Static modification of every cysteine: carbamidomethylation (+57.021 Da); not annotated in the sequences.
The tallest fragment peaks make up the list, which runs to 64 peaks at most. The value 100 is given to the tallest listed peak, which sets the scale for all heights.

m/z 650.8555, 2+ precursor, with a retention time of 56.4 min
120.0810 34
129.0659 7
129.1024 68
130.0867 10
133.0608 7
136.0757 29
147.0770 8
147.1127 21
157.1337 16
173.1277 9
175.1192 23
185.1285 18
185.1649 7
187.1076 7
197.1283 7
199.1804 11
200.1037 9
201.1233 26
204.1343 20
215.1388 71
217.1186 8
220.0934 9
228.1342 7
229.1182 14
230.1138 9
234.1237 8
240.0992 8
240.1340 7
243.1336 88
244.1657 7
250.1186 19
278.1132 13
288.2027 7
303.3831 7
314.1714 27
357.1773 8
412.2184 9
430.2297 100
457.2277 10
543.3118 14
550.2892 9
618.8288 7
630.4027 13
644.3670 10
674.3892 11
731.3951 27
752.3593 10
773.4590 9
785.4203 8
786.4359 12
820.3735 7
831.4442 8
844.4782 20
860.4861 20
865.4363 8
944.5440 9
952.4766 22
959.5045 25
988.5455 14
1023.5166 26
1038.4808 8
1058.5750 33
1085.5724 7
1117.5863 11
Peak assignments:
- 147.1127: y1+
- 204.1343: y2+
- 430.2297: y4+
- 543.3118: y5+
- 644.3670: y6+
- 731.3951: y7+
- 844.4782: y8+
- 959.5045: y9+
- 1058.5750: y10+
- 243.1336: b2+
- 457.2277: b4+
- 129.1024: y1-H2O+
- 130.0867: y1-NH3+
- 187.1076: y2-NH3+
- 412.2184: y4-H2O+
- 314.1714: y6-NH3++
- 215.1388: a2+
- 173.1277: internal-LS-CO
- 201.1233: internal-LS
- 229.1182: internal-EV
Best hit: IEVDLSTIPEGK
Estimated confidence: confident
Lower-ranked matches: none
Theoretical neutral mass: 1299.6922 Da
Precursor mass error: +3.3 ppm
Matched intensity: 54%
Protein's organism: Stylophora pistillata
Precursor neutral mass: 1299.696 Da
Order not shown by the fragments: I1-E2, P9-E10

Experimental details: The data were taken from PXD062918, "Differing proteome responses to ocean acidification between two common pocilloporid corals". Sample organism: Stylophora pistillata. The digesting enzyme was trypsin. Acquired with HCD fragmentation.